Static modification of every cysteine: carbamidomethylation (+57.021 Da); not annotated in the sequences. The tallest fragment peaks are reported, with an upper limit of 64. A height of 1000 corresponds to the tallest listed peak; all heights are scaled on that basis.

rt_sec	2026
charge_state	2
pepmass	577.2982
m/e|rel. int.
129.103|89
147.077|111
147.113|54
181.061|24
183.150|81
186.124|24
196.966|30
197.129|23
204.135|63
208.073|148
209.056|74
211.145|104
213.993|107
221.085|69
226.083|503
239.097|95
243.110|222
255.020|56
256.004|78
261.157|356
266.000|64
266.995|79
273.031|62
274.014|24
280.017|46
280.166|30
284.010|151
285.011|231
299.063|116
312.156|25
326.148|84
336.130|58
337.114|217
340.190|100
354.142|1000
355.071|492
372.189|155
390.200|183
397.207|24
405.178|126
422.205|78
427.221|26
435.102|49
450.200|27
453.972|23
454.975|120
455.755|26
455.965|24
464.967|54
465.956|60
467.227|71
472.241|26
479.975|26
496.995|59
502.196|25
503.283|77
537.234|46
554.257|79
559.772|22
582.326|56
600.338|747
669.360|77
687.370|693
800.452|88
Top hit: (pyro)-QNQLSPLEGGK - almost certain
Theoretical neutral mass: 1152.5775 Da
Explained intensity: 68%
Bond coverage: 9 of 10
Protein match: Homeobox protein SIX1 (SIX1, Q15475)
Species: Homo sapiens
Measured neutral mass: 1152.582 Da
Annotated peaks: 147.113 y1, 204.135 y2, 261.157 y3, 390.200 y4, 503.283 y5, 600.338 y6, 687.370 y7, 800.452 y8, 226.083 b2, 354.142 b3, 467.227 b4, 554.257 b5, 129.103 y1-H2O, 186.124 y2-H2O, 372.189 y4-H2O, 582.326 y6-H2O, 669.360 y7-H2O, 455.755 y9-H2O++, 208.073 b2-H2O, 209.056 b2-NH3, 336.130 b3-H2O, 337.114 b3-NH3, 450.200 b4-NH3, 537.234 b5-NH3, 326.148 a3, 183.150 int. PL-CO, 211.145 int. PL, 243.110 int. NQ, 340.190 int. PLE, 397.207 int. PLEG, 427.221 int. SPLE

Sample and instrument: Sampled organism(s): Homo sapiens. The digesting enzyme was trypsin. Which fragmentation method? HCD.